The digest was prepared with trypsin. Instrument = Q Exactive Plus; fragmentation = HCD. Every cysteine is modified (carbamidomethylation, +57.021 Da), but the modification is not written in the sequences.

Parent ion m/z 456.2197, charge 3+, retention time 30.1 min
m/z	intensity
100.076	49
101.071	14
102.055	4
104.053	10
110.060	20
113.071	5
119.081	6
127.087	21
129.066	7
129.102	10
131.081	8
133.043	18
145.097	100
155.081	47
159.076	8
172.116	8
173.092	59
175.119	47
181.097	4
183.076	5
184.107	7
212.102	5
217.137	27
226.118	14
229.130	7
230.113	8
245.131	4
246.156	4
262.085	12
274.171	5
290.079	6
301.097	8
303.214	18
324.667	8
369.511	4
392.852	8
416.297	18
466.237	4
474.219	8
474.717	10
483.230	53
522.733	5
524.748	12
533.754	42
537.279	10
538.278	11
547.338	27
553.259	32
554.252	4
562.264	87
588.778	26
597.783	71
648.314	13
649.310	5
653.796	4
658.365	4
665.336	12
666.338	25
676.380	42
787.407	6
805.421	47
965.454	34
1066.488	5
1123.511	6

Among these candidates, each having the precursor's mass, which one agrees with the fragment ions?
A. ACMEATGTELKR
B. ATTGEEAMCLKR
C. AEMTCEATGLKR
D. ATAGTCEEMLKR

Which one? D, ATAGTCEEMLKR. Matched b and y ions: 4 for A, 6 for B, 4 for C and 13 for D.

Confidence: 0.99
Matched peaks: 175.119 = y1, 303.214 = y2, 416.297 = y3, 547.338 = y4, 274.171 = y4²⁺, 676.380 = y5, 805.421 = y6, 965.454 = y7, 483.230 = y7²⁺, 533.754 = y8²⁺, 562.264 = y9²⁺, 597.783 = y10²⁺, 173.092 = b2, 658.365 = y5-H2O, 787.407 = y6-H2O, 474.219 = y7-H2O²⁺, 474.717 = y7-NH3²⁺, 524.748 = y8-H2O²⁺, 553.259 = y9-H2O²⁺, 588.778 = y10-H2O²⁺, 155.081 = b2-H2O, 226.118 = b3-H2O, 145.097 = a2, 101.071 = internal-AG-CO, 129.066 = internal-AG, 131.081 = internal-GT-CO, 159.076 = internal-GT, 212.102 = internal-TAG-H2O, 217.137 = internal-ML-CO, 230.113 = internal-TAG, 245.131 = internal-ML, 262.085 = internal-TC, 290.079 = internal-CE, 102.055 = imm. E, 104.053 = imm. M, 133.043 = imm. C(cam)